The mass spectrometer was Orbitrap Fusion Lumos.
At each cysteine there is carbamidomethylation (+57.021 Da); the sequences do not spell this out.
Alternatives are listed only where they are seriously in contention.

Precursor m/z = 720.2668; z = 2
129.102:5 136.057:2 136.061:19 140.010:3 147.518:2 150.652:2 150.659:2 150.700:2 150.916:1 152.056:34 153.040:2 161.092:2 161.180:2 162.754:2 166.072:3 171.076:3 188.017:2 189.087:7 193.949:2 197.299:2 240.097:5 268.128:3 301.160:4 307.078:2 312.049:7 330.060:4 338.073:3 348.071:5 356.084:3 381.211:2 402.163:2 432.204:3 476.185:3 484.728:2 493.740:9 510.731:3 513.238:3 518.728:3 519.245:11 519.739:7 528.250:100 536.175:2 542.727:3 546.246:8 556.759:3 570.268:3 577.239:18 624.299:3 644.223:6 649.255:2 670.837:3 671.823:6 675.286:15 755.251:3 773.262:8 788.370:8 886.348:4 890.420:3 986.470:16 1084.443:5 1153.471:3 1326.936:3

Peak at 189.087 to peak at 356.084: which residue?
Delta = 166.997; match: serine (S) with phosphorylation (residue mass 166.998).

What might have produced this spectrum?
STS[Phospho]PTLENMGS[Phospho]R (near certain, 99%)

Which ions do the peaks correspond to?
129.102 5 ?
136.057 2 ?
136.061 19 ?
140.010 3 ?
147.518 2 ?
150.652 2 ?
150.659 2 ?
150.700 2 ?
150.916 1 ?
152.056 34 ?
153.040 2 ?
161.092 2 a(2)
161.180 2 ?
162.754 2 ?
166.072 3 ?
171.076 3 b(2)-H2O
188.017 2 ?
189.087 7 b(2)
193.949 2 ?
197.299 2 ?
240.097 5 ?
268.128 3 ?
301.160 4 y(3)-H3PO4
307.078 2 ?
312.049 7 ?
330.060 4 ?
338.073 3 b(3)-H2O
348.071 5 ?
356.084 3 b(3)
381.211 2 ?
402.163 2 ?
432.204 3 y(4)-H3PO4
476.185 3 ?
484.728 2 ?
493.740 9 y(9)-H3PO4++
510.731 3 ?
513.238 3 ?
518.728 3 ?
519.245 11 ?
519.739 7 ?
528.250 100 ?
536.175 2 b(5)-H2O
542.727 3 y(9)++
546.246 8 y(5)-H3PO4
556.759 3 ?
570.268 3 ?
577.239 18 y(10)-H3PO4++
624.299 3 ?
644.223 6 y(5)
649.255 2 b(6)-H2O
670.837 3 ?
671.823 6 ?
675.286 15 y(6)-H3PO4
755.251 3 y(6)-H2O
773.262 8 y(6)
788.370 8 y(7)-H3PO4
886.348 4 y(7)
890.420 3 ?
986.470 16 y(9)-H3PO4
1084.443 5 y(9)
1153.471 3 y(10)-H3PO4
1326.936 3 ?

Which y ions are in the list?
y5, y6, y7 and y9.

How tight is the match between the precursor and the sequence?
The calculated m/z is 720.2673, so the error is -0.7 ppm.

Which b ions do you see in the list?
b2 and b3.

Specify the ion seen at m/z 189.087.
m/z 189.087 is b(2): the first 2 residues (ST), charge 1+.